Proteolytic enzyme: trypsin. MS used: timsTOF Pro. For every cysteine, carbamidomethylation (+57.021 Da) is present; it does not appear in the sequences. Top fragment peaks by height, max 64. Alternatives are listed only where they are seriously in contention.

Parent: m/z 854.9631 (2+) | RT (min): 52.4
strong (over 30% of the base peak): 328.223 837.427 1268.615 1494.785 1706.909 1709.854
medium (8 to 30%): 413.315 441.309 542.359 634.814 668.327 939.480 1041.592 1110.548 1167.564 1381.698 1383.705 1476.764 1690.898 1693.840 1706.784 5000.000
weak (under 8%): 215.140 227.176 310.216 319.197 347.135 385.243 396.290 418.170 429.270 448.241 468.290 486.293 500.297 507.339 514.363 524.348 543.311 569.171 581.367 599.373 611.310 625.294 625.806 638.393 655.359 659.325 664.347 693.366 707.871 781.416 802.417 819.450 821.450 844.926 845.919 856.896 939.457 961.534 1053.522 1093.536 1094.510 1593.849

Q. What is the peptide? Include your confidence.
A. TILITGGNTGIGYETAK, 0.99

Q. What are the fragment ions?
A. 215.140 = b2+; 227.176 = internal IL; 310.216 = b3-H2O+; 319.197 = y3+; 328.223 = b3+; 385.243 = internal LITG; 413.315 = a4+; 441.309 = b4+; 448.241 = y4+; 514.363 = a5+; 524.348 = b5-H2O+; 542.359 = b5+; 581.367 = b6-H2O+; 599.373 = b6+; 611.310 = y5+; 625.806 = y13-H2O++; 634.814 = y13++; 638.393 = b7-H2O+; 668.327 = y6+; 781.416 = y7+; 939.480 = y9+; 1041.592 = b11+; 1053.522 = y10+; 1110.548 = y11+; 1167.564 = y12+; 1268.615 = y13+; 1381.698 = y14+; 1476.764 = y15-H2O+; 1494.785 = y15+

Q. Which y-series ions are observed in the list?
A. y3, y4, y5, y6, y7, y9, y10, y11, y12, y13, y14 and y15.

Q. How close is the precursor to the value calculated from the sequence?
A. Computed m/z 854.9594, giving +4.3 ppm error.

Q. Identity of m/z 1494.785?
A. Ion: y15+. m/z: 1494.785. Corresponds to the last 15 residues (LITGGNTGIGYETAK), charge 1+.